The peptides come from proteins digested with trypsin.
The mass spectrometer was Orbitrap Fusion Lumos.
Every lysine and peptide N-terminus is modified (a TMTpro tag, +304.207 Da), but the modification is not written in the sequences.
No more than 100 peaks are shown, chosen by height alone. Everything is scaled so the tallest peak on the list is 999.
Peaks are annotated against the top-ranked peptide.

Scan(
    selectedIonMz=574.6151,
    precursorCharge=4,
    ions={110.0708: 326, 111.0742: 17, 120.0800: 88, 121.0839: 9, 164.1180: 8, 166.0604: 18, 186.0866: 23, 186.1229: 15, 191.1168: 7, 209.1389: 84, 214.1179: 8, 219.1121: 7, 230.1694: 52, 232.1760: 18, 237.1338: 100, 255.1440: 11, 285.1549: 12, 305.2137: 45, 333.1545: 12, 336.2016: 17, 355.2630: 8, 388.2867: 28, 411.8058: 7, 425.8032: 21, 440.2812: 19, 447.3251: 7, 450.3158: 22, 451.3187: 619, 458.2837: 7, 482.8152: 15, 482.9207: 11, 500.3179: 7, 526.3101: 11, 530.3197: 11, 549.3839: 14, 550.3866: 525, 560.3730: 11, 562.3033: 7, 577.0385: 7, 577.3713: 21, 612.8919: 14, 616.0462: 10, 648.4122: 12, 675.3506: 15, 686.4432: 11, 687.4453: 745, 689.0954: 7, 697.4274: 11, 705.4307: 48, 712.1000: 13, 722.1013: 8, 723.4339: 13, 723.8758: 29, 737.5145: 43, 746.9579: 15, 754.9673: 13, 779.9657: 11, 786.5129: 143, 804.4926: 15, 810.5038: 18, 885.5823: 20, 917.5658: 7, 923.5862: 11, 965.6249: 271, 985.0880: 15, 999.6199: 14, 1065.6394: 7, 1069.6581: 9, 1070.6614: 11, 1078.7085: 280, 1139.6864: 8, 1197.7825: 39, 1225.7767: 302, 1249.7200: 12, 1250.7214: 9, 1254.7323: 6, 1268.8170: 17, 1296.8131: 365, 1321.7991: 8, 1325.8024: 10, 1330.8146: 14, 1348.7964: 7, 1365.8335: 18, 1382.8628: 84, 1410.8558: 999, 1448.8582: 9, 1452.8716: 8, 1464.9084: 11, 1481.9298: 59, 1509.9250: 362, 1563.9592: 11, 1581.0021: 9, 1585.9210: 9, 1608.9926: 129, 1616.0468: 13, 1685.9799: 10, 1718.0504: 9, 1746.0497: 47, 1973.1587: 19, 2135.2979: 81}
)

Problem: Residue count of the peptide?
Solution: Peptide length = 12 residues.

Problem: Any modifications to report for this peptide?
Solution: No, there is none to report.

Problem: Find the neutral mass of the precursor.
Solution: Taking the proton mass 1.00728 off the m/z and then multiplying by 4 gives 2294.431 Da.

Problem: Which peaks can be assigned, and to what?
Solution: 1410.8558 (b7), 687.4453 (y3), 451.3187 (y1), 550.3866 (y2), 1296.8131 (b6), 1509.9250 (b8), 110.0708 (imm. H), 1225.7767 (b5), 1078.7085 (b4), 965.6249 (b3), 786.5129 (y4), 1608.9926 (b9), 237.1338 (internal-VH), 120.0800 (imm. F), 1382.8628 (a7), 209.1389 (internal-VH-CO), 1481.9298 (a8), 1746.0497 (b10), 305.2137 (tag ion), 737.5145 (b1), 1197.7825 (a5), 186.0866 (internal-AN), 425.8032 (b2^2+), 885.5823 (y5), 336.2016 (internal-VVH), 1268.8170 (a6), 111.0742 (imm. H isotope), 186.1229 (internal-NV-CO), 746.9579 (b8-NH3^2+), 999.6199 (y6), 1330.8146 (y9), 333.1545 (internal-FAN), 285.1549 (internal-ANV), 1070.6614 (y7), 779.9657 (y11^2+), 1581.0021 (a9), 1718.0504 (a10), 121.0839 (imm. F isotope), 214.1179 (internal-NV), 219.1121 (internal-FA), 500.3179 (y6^2+), 191.1168 (internal-FA-CO)

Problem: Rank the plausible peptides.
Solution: KLDLFANVVHVK
Assignment confidence: 0.99

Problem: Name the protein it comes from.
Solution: Isocitrate dehydrogenase [NAD] subunit, mitochondrial (Idh3b, Q91VA7), residues 134 to 145.

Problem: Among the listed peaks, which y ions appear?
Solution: y1, y2, y3, y4, y5, y6, y7, y9 and y11.